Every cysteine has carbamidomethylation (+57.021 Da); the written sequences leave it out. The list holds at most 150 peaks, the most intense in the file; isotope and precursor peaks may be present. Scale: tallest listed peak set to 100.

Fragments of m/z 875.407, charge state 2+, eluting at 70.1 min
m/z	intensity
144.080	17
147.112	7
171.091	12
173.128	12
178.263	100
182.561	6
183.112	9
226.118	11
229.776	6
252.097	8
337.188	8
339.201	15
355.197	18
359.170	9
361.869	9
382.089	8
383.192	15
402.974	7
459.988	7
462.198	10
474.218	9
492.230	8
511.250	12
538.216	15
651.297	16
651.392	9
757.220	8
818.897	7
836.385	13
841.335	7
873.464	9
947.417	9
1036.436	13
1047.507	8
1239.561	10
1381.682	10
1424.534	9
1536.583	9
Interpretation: (-17.03)-QASIQQFQNAIDM(+15.99)EK (probable)
Chemical formula: C74H116N20O27S | Theoretical neutral mass: 1748.8040 Da | Matched intensity: 29% | Cleavages seen: 6 of 14 | From protein: ATP synthase subunit b (ATP5PB, A0A096N2L0) | Residues: 140-154 | Precursor neutral mass: 1748.799 Da | Stretches of unproven order: Q1-I4, Q6-Q8, N9-A10, D12-E14
Interpreted peaks: 147.112 (y1), 252.097 (b3-H2O), 355.197 (a4), 383.192 (b4), 474.218 (y4-CH4SO), 511.250 (b5), 538.216 (y4), 651.297 (y5), 836.385 (y7), 947.417 (y8-NH3), 1047.507 (y9-CH4SO), 1239.561 (y10)

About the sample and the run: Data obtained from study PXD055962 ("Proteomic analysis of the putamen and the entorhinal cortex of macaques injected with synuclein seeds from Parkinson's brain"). Experimental condition: organism: Papio (baboon). Digested with trypsin. These are HCD spectra acquired on Orbitrap Fusion Lumos.